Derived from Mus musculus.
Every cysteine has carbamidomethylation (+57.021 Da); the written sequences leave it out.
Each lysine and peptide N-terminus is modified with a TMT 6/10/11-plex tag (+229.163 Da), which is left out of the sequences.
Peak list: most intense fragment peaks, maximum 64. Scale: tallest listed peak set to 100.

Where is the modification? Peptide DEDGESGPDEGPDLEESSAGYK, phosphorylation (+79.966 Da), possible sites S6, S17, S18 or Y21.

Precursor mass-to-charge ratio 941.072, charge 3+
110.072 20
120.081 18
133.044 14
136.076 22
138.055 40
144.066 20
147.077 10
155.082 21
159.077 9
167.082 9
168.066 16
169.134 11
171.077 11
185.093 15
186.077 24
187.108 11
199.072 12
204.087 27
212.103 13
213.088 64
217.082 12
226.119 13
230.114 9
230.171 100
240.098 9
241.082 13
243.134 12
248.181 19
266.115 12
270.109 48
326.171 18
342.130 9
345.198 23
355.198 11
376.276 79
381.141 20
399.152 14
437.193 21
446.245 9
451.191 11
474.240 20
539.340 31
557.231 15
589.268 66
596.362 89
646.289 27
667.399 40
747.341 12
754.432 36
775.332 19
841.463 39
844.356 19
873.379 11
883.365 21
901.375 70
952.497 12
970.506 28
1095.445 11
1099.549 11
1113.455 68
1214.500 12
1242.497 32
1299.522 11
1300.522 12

Modification site S6, peptide DEDGES(+79.97)GPDEGPDLEESSAGYK. y6 at 841.463, y7 at 970.506 and y8 at 1099.549 will fit S6 but will not fit S17. A modification at S6 accounts for y5 at 754.432, y6 at 841.463 and y7 at 970.506, whereas one at S18 does not. S6 fits y3 at 596.362, y4 at 667.399 and y6 at 841.463; the alternative, Y21, fails to.

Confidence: secure, 99%
Annotated peaks: 136.076 (Y immonium), 155.082 (int(GP)), 159.077 (int(SA)), 185.093 (int(PD-28)), 199.072 (int(ES-18)), 213.088 (int(PD)), 217.082 (int(ES)), 230.171 (whole tag), 243.134 (int(LE)), 270.109 (int(GPD)), 326.171 (int(PDL)), 342.130 (int(PDE)), 345.198 (b1), 376.276 (y1), 399.152 (int(GPDE)), 446.245 (a2), 474.240 (b2), 539.340 (y2), 589.268 (b3), 596.362 (y3), 646.289 (b4), 667.399 (y4), 747.341 (a5), 754.432 (y5), 775.332 (b5), 841.463 (y6), 844.356 (b6-98), 901.375 (b7-98), 952.497 (y7-18), 970.506 (y7), 1099.549 (y8), 1113.455 (b9-98), 1242.497 (b10-98), 1299.522 (b11-98), 1300.522 (b11-98 iso1)